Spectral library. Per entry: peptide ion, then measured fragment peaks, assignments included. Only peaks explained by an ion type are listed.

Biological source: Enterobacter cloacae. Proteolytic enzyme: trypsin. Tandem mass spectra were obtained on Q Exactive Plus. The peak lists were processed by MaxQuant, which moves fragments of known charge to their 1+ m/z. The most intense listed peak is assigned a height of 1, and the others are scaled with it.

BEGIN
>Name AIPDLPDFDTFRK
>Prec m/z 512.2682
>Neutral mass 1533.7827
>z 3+
          m/z    Intensität     Zuordnung
      120.081          0.28        imm. F
      129.103          0.04        y1-H2O
      130.087          0.02        y1-NH3
      147.113          0.02            y1
      157.134          0.42            a2
      185.093          0.11 internal PD-CO
      185.129          0.09            b2
      201.124          0.07 internal DL-CO
      211.145          0.01   internal IP
      213.088          0.57   internal PD
      229.117          0.02   internal DL
      235.108          0.02 internal DF-CO
      263.104          0.02   internal DF
      326.171          0.20  internal IPD
      333.683          0.02          y5++
      360.157          0.01  internal PDF
      450.284          0.05            y3
      475.183          0.04 internal PDFD
      538.254          0.11 internal PDLPD
      551.332          0.21            y4
      560.793          0.01      y9-H2O++
      666.357          0.14            y5
      795.411          0.03        y6-H2O
      813.428          0.26            y6
      910.444          0.01        y7-H2O
      928.454          0.11            y7
     1007.494          0.07        y8-H2O
     1025.507          1.00            y8
     1138.592          0.18            y9
     1235.611          0.01       y10-H2O
     1253.619          0.10           y10
     1332.666          0.02       y11-H2O
     1350.672          0.26           y11
END
Chance of being right: 99%

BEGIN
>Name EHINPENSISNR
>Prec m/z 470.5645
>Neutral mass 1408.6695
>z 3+
          m/z    Intensität     Zuordnung
      102.056          0.33            a1
      110.072          0.31        imm. H
      158.093          0.11        y1-NH3
      175.120          0.51            y1
      249.099          0.13        b2-H2O
      267.111          0.21            b2
      362.184          0.09        b3-H2O
      376.192          1.00            y3
      380.195          0.13            b3
      476.227          0.19        b4-H2O
      489.278          0.18            y4
      494.235          0.52            b4
      576.307          0.35            y5
      591.282          0.05            b5
      690.354          0.57            y6
END
Chance of being right: 99%

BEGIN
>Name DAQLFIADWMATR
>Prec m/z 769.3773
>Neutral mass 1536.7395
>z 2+
          m/z    Intensität     Zuordnung
      120.081          0.16        imm. F
      157.134          0.02 internal IA-CO
      159.077          0.15            a2
      159.092          0.07        imm. W
      175.119          0.17            y1
      185.129          0.02   internal IA
      187.072          0.20            b2
      200.103          0.06   internal AQ
      214.155          0.03 internal QL-CO
      233.165          0.04 internal LF-CO
      242.151          0.05   internal QL
      261.160          0.04   internal LF
      276.167          0.04            y2
      297.119          0.04        b3-H2O
      315.131          0.63            b3
      347.203          0.07            y3
      400.220          0.03            a4
      411.189          0.02        b4-NH3
      428.214          0.26            b4
      447.227          0.03 internal FIAD
      478.245          0.09            y4
      547.291          0.02            a5
      557.271          0.01        b5-H2O
      558.255          0.02        b5-NH3
      575.285          0.11            b5
      664.324          0.47            y5
      688.368          0.02            b6
      779.347          0.23            y6
      850.387          0.74            y7
      963.474          0.77            y8
     1110.540          1.00            y9
     1223.626          0.39           y10
     1333.682          0.07       y11-H2O
END
Chance of being right: 99%

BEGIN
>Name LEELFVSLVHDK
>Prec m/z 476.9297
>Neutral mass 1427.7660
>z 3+
          m/z    Intensität     Zuordnung
      102.056          0.16        imm. E
      110.072          0.43        imm. H
      120.081          0.80        imm. F
      129.103          0.06        y1-H2O
      130.087          0.03        y1-NH3
      147.113          0.05            y1
      173.129          0.09 internal SL-CO
      183.114          0.03 internal SL-H2O
      187.108          0.03   internal VS
      201.124          0.04   internal SL
      209.142          0.02 internal VH-CO
      215.139          0.97            a2
      219.150          0.13 internal FV-CO
      225.124          0.03        b2-H2O
      231.098          0.07 internal EE-CO
      233.166          0.13 internal LF-CO
      237.135          0.06   internal VH
      241.082          0.05 internal EE-H2O
      243.134          0.49            b2
      247.144          0.07   internal FV
      253.093          0.18   internal HD
      259.093          0.18   internal EE
      261.160          0.11   internal LF
      262.140          0.12            y2
      349.695          0.04          y6++
      352.161          0.06  internal VHD
      354.166          0.15        b3-H2O
      372.178          0.36            b3
      381.191          0.04        y3-H2O
      390.203          0.10  internal ELF
      399.199          0.53            y3
      437.252          0.08 internal SLVH
      457.269          0.02            a4
      465.246          0.03 internal LVHD
      472.766          0.03          y8++
      485.262          0.10            b4
      498.268          0.31            y4
      519.246          0.06 internal EELF
      604.335          0.02            a5
      611.352          0.19            y5
      632.330          0.05            b5
      680.377          0.03        y6-H2O
      698.384          1.00            y6
      779.448          0.02        y7-H2O
      797.451          0.43            y7
      944.516          0.40            y8
     1057.596          0.02            y9
END
Chance of being right: 99%

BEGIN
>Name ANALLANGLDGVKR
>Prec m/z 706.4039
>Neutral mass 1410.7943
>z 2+
          m/z    Intensität     Zuordnung
      157.134          0.04 internal AL-CO
      158.093          0.04            a2
      169.061          0.03        b2-NH3
      175.119          0.23            y1
      185.129          0.05   internal AL
      186.088          0.29            b2
      239.114          0.04        b3-H2O
      257.125          0.69            b3
      298.213          0.03  internal ALL
      299.173          0.07  internal NAL
      303.216          0.04            y2
      342.214          0.11            a4
      353.183          0.06        b4-NH3
      370.210          0.29            b4
      442.276          0.07        y4-NH3
      459.305          0.19            y4
      466.270          0.03        b5-NH3
      521.806          0.06         y10++
      574.330          0.05            y5
      697.894          0.04 precursor-NH3++
      744.437          0.19            y7
      841.447          0.04        y8-NH3
      858.481          0.41            y8
      911.510          0.08        y9-H2O
      929.516          1.00            y9
     1042.601          0.60           y10
     1155.684          0.07           y11
     1226.721          0.05           y12
END
Chance of being right: 99%